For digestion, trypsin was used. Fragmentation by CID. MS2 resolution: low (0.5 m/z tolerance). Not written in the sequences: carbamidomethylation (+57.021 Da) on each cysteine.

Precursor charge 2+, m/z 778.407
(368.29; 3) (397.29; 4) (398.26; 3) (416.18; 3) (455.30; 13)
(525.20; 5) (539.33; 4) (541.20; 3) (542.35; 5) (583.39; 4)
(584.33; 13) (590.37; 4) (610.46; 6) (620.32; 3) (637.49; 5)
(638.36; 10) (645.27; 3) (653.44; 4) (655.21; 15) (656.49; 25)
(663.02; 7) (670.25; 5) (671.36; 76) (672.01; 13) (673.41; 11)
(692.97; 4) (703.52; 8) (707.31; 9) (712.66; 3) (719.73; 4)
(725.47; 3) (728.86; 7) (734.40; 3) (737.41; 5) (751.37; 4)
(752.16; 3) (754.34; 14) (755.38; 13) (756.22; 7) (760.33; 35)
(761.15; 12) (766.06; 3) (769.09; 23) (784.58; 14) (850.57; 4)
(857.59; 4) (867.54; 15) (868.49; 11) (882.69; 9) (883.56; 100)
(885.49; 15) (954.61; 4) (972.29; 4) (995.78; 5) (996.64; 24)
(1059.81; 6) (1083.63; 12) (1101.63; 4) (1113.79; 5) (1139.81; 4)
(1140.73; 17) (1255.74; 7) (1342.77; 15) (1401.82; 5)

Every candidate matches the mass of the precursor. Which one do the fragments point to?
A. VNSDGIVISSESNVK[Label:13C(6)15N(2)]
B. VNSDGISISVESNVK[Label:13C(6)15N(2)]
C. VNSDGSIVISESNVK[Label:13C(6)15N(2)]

Option C, VNSDGSIVISESNVK[Label:13C(6)15N(2)]. Matching the b and y ions to the spectrum gives 16 for A, 16 for B and 20 for C.

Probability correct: 99%
Assignments: 883.56 -> y8+, 671.36 -> y6+, 996.64 -> y9+, 1140.73 -> y11+, 1342.77 -> y13+, 867.54 -> b9-H2O+, 885.49 -> b9+, 754.34 -> b8-H2O+, 784.58 -> y7+, 455.30 -> y4+, 584.33 -> y5+, 672.01 -> y13++, 1083.63 -> y10+, 673.41 -> b7+, 1255.74 -> y12+, 1401.82 -> b14+, 653.44 -> y6-H2O+, 954.61 -> b10-H2O+, 1101.63 -> b11+, 857.59 -> a9+, 416.18 -> b4+, 368.29 -> y3+